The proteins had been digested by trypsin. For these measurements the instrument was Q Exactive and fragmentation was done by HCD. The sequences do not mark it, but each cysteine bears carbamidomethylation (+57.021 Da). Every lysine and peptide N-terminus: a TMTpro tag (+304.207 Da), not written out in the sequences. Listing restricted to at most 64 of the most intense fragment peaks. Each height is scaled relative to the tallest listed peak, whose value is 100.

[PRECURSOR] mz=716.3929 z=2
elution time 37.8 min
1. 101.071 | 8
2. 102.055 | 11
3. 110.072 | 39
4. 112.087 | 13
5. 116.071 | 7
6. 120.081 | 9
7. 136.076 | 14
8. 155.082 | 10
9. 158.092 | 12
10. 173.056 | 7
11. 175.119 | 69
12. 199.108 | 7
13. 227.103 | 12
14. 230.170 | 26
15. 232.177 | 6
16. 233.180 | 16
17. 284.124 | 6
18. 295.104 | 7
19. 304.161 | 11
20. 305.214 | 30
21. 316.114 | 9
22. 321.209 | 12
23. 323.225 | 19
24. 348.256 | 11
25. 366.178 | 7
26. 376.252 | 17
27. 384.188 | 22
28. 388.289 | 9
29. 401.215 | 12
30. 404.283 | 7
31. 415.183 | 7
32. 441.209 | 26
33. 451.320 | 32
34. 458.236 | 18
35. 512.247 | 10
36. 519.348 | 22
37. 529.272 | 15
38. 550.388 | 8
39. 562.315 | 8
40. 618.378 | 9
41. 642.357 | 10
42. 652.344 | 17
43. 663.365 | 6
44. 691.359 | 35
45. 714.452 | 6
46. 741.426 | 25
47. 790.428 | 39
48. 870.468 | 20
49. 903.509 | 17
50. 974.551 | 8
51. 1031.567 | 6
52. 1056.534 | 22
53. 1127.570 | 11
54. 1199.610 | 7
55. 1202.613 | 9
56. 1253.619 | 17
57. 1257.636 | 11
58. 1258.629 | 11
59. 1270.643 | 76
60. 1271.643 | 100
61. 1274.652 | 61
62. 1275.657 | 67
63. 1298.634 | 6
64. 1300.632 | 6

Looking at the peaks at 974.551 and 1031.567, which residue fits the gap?
Between the peaks lies a gap of 57.016, matching glycine (G), for which the residue mass is 57.021.

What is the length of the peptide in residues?
Number of residues: 11.

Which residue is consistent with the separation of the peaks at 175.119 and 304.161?
The separation is 129.042, consistent with glutamate (E) at residue mass 129.043.

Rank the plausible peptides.
AGEEVIAGPER (prob. 0.99)

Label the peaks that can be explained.
m/z 175.119: y1+
m/z 790.428: b5+
m/z 691.359: b4+
m/z 305.214: intact tag
m/z 441.209: y4-NH3+
m/z 741.426: y7+
m/z 384.188: y3-NH3+
m/z 1056.534: y10+
m/z 870.468: y8+
m/z 458.236: y4+
m/z 376.252: b1+
m/z 903.509: b6+
m/z 529.272: y5+
m/z 112.087: Imm-R-NH3
m/z 158.092: y1-NH3+
m/z 401.215: y3+
m/z 102.055: Imm-E
m/z 348.256: a1+
m/z 304.161: y2+
m/z 512.247: y5-NH3+
m/z 642.357: y6+
m/z 316.114: int. GEE
m/z 974.551: b7+
m/z 562.315: b3+
m/z 415.183: int. GEEV
m/z 1031.567: b8+
m/z 663.365: a4+
m/z 284.124: int. GPE

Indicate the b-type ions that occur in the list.
b1, b3, b4, b5, b6, b7 and b8.

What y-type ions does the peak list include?
y1, y2, y3, y4, y5, y6, y7, y8 and y10.

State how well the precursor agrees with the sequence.
Taking 716.3918 as the calculated m/z, the error equals +1.6 ppm.

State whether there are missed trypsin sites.
None were missed.